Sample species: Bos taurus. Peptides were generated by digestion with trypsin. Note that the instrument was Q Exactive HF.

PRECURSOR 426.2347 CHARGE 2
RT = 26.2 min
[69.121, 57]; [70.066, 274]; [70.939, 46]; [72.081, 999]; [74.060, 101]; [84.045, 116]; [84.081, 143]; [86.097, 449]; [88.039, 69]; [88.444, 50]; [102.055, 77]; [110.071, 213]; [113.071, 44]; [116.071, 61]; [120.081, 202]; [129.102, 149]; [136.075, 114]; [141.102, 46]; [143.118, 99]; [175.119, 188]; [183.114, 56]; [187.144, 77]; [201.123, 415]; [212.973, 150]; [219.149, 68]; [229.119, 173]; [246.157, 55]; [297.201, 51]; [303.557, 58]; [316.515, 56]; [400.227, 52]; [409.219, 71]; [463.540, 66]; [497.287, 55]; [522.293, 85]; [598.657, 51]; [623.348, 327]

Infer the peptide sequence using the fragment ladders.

Precursor (2+) at m/z 426.2347: neutral mass 850.455 Da.

y ions: C-terminus first, starting mass water plus a proton (19.018):
y1 175.119: +156.101 = R
y2 246.157: +71.038 = A
y3 409.219: +163.062 = Y
y4 522.293: +113.074 = L/I
y5 623.348: +101.055 = T
Delta (MH+ - last y): 228.11 = a gap, perhaps D + L/I, or E + V

These steps get as far as [gap 228.11]TLYAR, leaving the gaps open. L is written for L/I.

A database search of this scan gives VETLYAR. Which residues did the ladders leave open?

Gap 228.11 -> VE (228.111)
The peptide's calculated mass is 850.455 Da.

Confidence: 85%
Other contenders: TVIEYAR, 10%
Identified fragments, assuming the first:
- 72.08: imm(V)
- 74.06: imm(T)
- 84.05: imm(E-H2O)
- 86.10: imm(L/I)
- 102.06: imm(E)
- 136.08: imm(Y)
- 175.12: y_1+
- 201.12: a_2+
- 229.12: b_2+
- 246.16: y_2+
- 409.22: y_3+
- 522.29: y_4+
- 623.35: y_5+